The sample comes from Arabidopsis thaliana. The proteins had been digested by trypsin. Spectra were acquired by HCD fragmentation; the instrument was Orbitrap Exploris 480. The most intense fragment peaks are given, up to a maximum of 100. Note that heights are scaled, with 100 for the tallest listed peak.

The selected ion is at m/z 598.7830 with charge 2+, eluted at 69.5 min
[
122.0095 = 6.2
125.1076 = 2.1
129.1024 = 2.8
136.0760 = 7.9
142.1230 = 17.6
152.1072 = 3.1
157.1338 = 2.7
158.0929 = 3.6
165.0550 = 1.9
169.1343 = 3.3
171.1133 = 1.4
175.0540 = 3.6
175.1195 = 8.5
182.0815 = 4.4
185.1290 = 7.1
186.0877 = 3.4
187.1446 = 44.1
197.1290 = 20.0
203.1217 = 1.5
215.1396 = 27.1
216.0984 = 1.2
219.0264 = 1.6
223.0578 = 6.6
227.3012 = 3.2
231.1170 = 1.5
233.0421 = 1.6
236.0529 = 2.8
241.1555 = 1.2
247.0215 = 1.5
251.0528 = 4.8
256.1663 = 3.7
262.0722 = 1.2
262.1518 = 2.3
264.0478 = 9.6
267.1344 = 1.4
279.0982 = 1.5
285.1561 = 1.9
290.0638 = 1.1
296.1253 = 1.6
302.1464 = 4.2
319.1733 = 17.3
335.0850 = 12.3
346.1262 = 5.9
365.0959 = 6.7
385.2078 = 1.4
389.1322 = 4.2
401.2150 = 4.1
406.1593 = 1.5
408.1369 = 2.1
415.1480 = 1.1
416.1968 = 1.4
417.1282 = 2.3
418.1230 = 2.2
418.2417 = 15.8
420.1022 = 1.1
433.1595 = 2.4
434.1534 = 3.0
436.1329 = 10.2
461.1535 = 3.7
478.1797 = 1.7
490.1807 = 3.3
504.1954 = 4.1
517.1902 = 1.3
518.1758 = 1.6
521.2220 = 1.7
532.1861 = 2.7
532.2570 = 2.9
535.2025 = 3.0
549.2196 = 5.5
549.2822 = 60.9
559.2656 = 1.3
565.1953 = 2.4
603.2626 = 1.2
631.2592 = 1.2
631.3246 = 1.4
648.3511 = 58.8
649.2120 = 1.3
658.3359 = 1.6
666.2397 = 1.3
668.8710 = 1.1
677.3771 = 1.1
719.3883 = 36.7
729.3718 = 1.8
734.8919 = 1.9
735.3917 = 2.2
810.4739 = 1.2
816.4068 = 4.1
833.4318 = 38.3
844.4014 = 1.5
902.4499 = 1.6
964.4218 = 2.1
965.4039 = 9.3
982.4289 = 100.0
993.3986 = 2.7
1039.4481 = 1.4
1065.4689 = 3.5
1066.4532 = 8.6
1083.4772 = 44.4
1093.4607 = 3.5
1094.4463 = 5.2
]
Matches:
  ITC(mmts)NAVMVGSR (near certain)
Modified residues: methylthio (MMTS) blocking on C3; Theoretical neutral mass: 1195.5512 Da; Matched intensity: 80%; Cleavages seen: 10 of 10; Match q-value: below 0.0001; Neutral mass: 1195.551 Da; Residues whose order the peaks leave open: none
Fragment assignments:
175.1195: y1
262.1518: y2
319.1733: y3
418.2417: y4
549.2822: y5
648.3511: y6
719.3883: y7
833.4318: y8
982.4289: y9
1083.4772: y10
215.1396: b2
478.1797: b4
549.2196: b5
158.0929: y1-NH3
302.1464: y3-NH3
401.2150: y4-NH3
532.2570: y5-NH3
631.3246: y6-NH3
816.4068: y8-NH3
964.4218: y9-H2O
965.4039: y9-NH3
1065.4689: y10-H2O
1066.4532: y10-NH3
197.1290: b2-H2O
346.1262: b3-H2O
461.1535: b4-NH3
532.1861: b5-NH3
631.2592: b6-NH3
187.1446: a2
521.2220: a5
171.1133: int. AV
186.0877: int. NA
203.1217: int. VM-CO
223.0578: int. TC(mmts)-CO
231.1170: int. VM
233.0421: int. TC(mmts)-H2O
236.0529: int. C(mmts)N-CO
251.0528: int. TC(mmts)
264.0478: int. C(mmts)N
285.1561: int. NAV
335.0850: int. C(mmts)NA
365.0959: int. TC(mmts)N
416.1968: int. NAVM
434.1534: int. C(mmts)NAV
436.1329: int. TC(mmts)NA